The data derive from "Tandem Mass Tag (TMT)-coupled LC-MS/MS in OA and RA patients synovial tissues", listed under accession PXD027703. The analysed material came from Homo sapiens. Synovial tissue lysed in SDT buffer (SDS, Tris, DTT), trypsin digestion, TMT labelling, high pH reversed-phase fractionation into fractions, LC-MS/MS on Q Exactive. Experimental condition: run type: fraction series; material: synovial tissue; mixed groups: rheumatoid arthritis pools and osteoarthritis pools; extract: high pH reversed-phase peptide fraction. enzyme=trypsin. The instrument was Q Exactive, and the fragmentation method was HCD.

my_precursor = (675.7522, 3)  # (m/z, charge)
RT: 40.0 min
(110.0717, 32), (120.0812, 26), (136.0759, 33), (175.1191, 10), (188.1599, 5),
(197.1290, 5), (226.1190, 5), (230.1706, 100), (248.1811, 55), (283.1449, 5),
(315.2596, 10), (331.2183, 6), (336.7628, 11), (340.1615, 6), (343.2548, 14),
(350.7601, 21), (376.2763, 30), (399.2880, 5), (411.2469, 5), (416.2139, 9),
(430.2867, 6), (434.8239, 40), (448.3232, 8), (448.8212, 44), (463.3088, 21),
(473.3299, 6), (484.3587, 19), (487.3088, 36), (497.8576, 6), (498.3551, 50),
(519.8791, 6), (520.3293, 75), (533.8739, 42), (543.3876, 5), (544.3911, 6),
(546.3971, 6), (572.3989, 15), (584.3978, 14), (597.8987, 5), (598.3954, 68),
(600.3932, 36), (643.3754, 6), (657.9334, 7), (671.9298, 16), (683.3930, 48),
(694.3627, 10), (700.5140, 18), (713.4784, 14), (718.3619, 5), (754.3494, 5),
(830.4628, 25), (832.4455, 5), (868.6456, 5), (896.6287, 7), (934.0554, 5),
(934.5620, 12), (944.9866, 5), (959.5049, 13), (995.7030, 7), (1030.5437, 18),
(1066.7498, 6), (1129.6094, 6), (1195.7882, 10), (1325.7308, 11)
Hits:
#1 (+229.16)-LK(+229.16)PVVAEFYGSK(+229.16) (99%)
Mass error: +3.4 ppm
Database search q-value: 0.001
Source protein: Serotransferrin (TF, P02787)
Residues: 96-107
Residues whose order the peaks leave open: none
Fragment matches:
tag ion: 230.17
y3+: 520.33
b7++: 598.40
b5++: 498.36
y4+: 683.39
b4++: 448.82
b6++: 533.87
Y immonium: 136.08
y1+: 376.28
F immonium: 120.08
y5+: 830.46
y2+: 463.31
b2++: 350.76
y7+: 1030.54
b2+: 700.51
b8++: 671.93
b1+: 343.25
y6+: 959.50
y10+: 1325.73
b7+: 1195.79
a1+: 315.26
b4+: 896.63
b5+: 995.70
y8+: 1129.61
b6+: 1066.75
a4+: 868.65
b3++: 399.29
internal PV: 197.13